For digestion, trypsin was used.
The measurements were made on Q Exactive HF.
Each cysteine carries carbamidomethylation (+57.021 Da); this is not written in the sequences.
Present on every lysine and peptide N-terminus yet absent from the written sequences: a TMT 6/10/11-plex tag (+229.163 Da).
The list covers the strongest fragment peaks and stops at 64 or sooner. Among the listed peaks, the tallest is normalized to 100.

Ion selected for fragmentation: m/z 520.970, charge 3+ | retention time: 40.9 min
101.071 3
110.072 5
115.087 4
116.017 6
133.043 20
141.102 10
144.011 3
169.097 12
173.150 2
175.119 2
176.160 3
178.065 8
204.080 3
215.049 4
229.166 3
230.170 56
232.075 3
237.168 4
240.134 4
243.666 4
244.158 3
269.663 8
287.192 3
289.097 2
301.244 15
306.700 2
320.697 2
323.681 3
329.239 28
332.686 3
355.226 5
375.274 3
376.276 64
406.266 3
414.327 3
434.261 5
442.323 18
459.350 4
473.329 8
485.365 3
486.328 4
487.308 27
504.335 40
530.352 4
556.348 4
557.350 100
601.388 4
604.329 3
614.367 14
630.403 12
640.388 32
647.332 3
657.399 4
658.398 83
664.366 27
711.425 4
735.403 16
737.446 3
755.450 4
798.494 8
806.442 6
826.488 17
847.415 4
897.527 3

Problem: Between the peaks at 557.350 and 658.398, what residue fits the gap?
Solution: The two peaks differ by 101.048; this matches threonine (T), residue mass 101.048.

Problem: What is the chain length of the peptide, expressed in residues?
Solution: Peptide length = 10 residues.

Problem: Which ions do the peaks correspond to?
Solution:
ion	m/z
y1	376.28
y2	504.34
y3	664.37
y3^2	332.69
y4	735.40
y5	806.44
b1	329.24
b2	442.32
b3	557.35
b4	658.40
b5	755.45
b6	826.49
b7	897.53
y2-H2O	486.33
y2-NH3	487.31
y2-NH3^2	244.16
b4-H2O	640.39
b5-H2O	737.45
a1	301.24
a2	414.33
a4	630.40
a6	798.49
internal PA-CO	141.10
internal PA	169.10
internal AC-CO	204.08
internal AC	232.08
internal PAA	240.13
internal CQ	289.10
imm(Q)	101.07
imm(C(cam))	133.04
tag ion	230.17

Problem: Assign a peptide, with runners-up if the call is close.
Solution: VLDTPAACQK
Probability: 0.99